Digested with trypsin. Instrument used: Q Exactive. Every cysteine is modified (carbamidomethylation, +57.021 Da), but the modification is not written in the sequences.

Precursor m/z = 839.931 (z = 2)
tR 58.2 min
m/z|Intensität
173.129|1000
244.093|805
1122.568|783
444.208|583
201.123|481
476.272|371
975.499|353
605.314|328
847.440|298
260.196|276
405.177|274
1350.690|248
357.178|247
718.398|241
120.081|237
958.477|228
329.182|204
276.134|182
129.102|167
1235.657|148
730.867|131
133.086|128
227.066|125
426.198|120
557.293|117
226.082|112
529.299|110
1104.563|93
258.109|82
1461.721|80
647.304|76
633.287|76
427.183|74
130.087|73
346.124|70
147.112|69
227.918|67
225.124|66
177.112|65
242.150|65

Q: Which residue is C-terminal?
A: Lysine (K)

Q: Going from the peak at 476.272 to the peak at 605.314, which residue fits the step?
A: Here the gap is 129.042, a match for glutamate (E) with its residue mass of 129.043.

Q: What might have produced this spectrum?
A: SLQDIFQEIESELK [99%]

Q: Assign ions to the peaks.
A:
  173.129 a2
  244.093 int. QD
  1122.568 y9
  444.208 b4
  201.123 b2
  476.272 y4
  975.499 y8
  605.314 y5
  847.440 y7
  260.196 y2
  405.177 int. FQE
  1350.690 y11
  357.178 int. LQD
  718.398 y6
  120.081 imm F
  958.477 y8-17
  329.182 b3
  276.134 int. FQ
  129.102 y1-18
  1235.657 y10
  730.867 y12-18(2+)
  426.198 b4-18
  557.293 b5
  529.299 a5
  1104.563 y9-18
  258.109 int. QE
  1461.721 y12-17
  427.183 b4-17
  130.087 y1-17
  346.124 int. ESE
  147.112 y1
  242.150 int. LQ

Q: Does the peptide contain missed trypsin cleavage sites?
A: Zero missed sites.